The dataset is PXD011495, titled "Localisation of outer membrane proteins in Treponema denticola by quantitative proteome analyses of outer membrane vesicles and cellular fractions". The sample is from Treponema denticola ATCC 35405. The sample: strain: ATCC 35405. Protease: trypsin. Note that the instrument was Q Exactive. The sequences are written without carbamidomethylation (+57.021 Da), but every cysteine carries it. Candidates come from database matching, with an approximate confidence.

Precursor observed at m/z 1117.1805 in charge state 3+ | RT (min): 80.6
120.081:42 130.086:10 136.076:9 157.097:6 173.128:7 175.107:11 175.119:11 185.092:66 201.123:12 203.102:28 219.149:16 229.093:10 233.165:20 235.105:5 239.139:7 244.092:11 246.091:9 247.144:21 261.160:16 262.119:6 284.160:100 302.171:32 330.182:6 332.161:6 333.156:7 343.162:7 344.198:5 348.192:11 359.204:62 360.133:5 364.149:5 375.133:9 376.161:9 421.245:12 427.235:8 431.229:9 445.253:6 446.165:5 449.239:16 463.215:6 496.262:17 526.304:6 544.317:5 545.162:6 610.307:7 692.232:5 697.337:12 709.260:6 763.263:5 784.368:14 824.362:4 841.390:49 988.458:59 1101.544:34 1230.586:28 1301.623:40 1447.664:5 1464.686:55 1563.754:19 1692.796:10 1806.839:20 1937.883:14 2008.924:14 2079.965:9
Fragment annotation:
175.119  y1
359.204  y3
496.262  y4
610.307  y5
697.337  y6
784.368  y7
841.390  y8
988.458  y9
1101.544  y10
1230.586  y11
1301.623  y12
1464.686  y13
1563.754  y14
1692.796  y15
1806.839  y16
1937.883  y17
2008.924  y18
2079.965  y19
203.102  b2
302.171  b3
449.239  b4
824.362  y8-NH3
1447.664  y13-NH3
185.092  b2-H2O
284.160  b3-H2O
431.229  b4-H2O
544.317  b5-H2O
175.107  a2
421.245  a4
173.128  TV-CO internal
201.123  TV internal
219.149  VF-CO internal
229.093  NN internal
233.165  FL-CO internal
244.092  NE internal
246.091  MN internal
247.144  VF internal
261.160  FL internal
262.119  NF internal
330.182  TVF-H2O internal
333.156  NFA internal
343.162  NEV internal
348.192  TVF internal
360.133  MNN internal
364.149  YAE internal
375.133  MNE internal
376.161  NNF internal
120.081  F immonium
136.076  Y immonium
Potential peptides:
1. TTVFLSDMNNFAAMNEVYAEIFGSSNHPSR	99%
Modifications: none; Calculated monoisotopic mass: 3348.5180 Da; Intensity explained: 91%; Measured neutral mass: 3348.520 Da; Residues whose order the peaks leave open: L5-F11, P28-S29